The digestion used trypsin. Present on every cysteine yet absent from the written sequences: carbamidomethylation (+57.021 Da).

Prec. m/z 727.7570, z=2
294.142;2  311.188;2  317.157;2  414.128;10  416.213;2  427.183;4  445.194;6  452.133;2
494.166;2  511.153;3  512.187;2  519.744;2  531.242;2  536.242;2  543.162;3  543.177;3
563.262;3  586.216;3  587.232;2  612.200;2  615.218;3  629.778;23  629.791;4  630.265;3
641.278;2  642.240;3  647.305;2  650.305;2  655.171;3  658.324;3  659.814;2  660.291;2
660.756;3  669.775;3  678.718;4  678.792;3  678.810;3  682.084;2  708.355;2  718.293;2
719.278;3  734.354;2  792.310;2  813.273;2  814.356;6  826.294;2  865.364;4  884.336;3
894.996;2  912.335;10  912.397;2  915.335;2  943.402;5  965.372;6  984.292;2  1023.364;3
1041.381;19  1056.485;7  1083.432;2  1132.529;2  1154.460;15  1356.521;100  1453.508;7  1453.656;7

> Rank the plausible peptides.
1. AKSEDS[Phospho]DVELS[Phospho]D, 0.99

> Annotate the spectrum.
414.128 y3, 543.177 y4, 642.240 y5, 416.213 b4, 531.242 b5, 813.273 b7, 912.335 b8, 1041.381 b9, 1154.460 b10, 445.194 y4-H3PO4, 826.294 y7-H3PO4, 814.356 b8-H3PO4, 943.402 b9-H3PO4, 1023.364 b9-H2O, 512.187 b9-H2O++, 1056.485 b10-H3PO4, 884.336 a8